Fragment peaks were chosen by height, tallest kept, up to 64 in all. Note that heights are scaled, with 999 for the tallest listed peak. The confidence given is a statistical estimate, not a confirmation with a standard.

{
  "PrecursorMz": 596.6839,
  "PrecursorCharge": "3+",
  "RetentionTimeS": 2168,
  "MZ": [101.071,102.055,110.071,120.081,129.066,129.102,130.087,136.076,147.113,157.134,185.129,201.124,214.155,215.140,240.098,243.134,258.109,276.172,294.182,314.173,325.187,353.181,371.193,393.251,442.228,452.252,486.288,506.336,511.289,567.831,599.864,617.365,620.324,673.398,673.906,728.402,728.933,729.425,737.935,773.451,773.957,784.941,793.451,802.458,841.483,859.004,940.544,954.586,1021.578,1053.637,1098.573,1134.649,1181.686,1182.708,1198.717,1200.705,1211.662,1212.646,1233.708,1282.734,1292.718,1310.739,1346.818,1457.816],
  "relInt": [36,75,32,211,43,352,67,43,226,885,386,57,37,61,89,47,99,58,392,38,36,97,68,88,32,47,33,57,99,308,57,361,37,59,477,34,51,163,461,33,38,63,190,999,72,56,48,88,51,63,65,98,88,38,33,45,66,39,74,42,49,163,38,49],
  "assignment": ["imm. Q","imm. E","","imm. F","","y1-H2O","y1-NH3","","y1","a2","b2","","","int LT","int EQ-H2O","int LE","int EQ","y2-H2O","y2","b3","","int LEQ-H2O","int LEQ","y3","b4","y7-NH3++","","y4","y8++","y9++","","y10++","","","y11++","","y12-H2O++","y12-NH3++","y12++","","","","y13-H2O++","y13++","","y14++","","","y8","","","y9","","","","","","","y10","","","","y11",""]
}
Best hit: ALEQLVLTREELVFK
P(correct): 0.50
Could also be: ALEQLVLTREEIVFK 0.50
Measured neutral mass: 1787.030 Da

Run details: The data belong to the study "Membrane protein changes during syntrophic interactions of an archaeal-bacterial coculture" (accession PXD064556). Species in the dataset: Nitratidesulfovibrio vulgaris str. Hildenborough and Methanococcus maripaludis S2. Sample details: treatment: monoculture; material: whole cells; medium: CCMA medium, anaerobic, 37 °C; time: stationary phase. Proteins were subjected to digestion with trypsin. Instrument: Orbitrap Exploris 480, HCD.